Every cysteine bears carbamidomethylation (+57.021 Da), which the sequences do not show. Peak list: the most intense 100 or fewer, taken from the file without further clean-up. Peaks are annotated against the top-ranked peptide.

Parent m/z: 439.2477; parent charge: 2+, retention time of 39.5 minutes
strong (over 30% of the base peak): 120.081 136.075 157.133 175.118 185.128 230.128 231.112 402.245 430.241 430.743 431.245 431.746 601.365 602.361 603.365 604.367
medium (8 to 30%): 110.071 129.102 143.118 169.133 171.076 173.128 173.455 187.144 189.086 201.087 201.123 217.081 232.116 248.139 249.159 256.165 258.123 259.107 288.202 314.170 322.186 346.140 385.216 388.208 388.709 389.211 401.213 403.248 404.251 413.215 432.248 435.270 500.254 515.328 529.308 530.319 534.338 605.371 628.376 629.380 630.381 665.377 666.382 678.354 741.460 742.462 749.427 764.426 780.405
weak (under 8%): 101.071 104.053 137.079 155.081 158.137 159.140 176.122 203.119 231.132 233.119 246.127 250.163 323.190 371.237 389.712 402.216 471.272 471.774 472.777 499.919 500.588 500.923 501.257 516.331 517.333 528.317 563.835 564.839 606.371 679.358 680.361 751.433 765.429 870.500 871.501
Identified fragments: y1 +R at 175.118 | y2 +L at 288.202 | y3 +N at 402.245 | y4 +L at 515.328 | y5 +S at 602.361 | y6 +F at 749.427 | y3-NH3 at 385.216 | b2-H2O at 258.123 | b2-NH3 at 259.107 | b3-NH3 at 346.140 | a1 at 101.071 | a2 at 248.139 | prec-H2O 2+ at 430.241 | imm. F at 120.081 | y1 M+1 at 176.122 | y3 M+1 at 403.248 | prec-H2O 2+ M+1 at 430.743 | prec-H2O 2+ M+2 at 431.245 | prec-H2O 2+ M+3 at 431.746 | y4 M+1 at 516.331 | y5 M+1 at 603.365
Candidates:
1) QFSLNLR - 0.99
Formula: C39H64N12O11; Calculated mass: 876.4818 Da; Explained intensity: 36%; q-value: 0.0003; Protein match: NADP-dependent 3-hydroxy acid dehydrogenase YdfG (ydfG, Q8X505); Species: Escherichia coli; Precursor neutral mass: 876.481 Da; Stretches of unproven order: none

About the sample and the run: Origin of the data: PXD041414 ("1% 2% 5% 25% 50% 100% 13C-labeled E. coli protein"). Taxonomy: Escherichia coli. Experimental condition: material: cells; medium: M9 minimal medium with glucose; extract: TCA-acetone protein extract, FASP tryptic digest; treatment: 13C-glucose labelling; dose: 5% 13C atom abundance. The digesting enzyme was trypsin. Spectra from Orbitrap Fusion, fragmentation method HCD.